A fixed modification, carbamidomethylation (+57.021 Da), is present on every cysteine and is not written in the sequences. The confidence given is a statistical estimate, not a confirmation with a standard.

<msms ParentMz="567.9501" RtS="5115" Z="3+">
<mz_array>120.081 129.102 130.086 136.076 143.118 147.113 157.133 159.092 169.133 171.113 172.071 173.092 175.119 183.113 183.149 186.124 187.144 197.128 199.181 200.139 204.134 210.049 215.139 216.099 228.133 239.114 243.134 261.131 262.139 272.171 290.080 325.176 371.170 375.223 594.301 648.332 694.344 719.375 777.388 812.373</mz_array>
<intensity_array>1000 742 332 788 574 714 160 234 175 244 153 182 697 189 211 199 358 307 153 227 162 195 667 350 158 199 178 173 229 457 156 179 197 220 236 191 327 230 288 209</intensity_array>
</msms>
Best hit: VAHTQGM[Oxidation]ALECILDK
Confidence in the match: secure
Alternative assignments: none found
Elemental formula: C71H120N20O24S2 | Theoretical neutral mass: 1700.8226 Da | Precursor mass error: +3.5 ppm | Backbone bonds with an ion: 9 of 14 | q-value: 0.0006 | Protein's organism: Caenorhabditis elegans | Order taken from the database: V1-A2, H3-G6, C11-I12
Peaks accounted for:
- 129.10: y1-H2O
- 130.09: y1-NH3
- 143.12: a2
- 147.11: y1
- 171.11: b2
- 262.14: y2
- 371.17: b7^2+
- 375.22: y3
- 594.30: b6
- 648.33: y5
- 777.39: y6
- 812.37: b8

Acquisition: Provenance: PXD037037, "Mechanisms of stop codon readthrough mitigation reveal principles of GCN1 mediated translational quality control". Organisms in this study: Caenorhabditis elegans and Homo sapiens. Peptides were produced with trypsin as the protease. For these measurements the instrument was Q Exactive HF and fragmentation was done by HCD.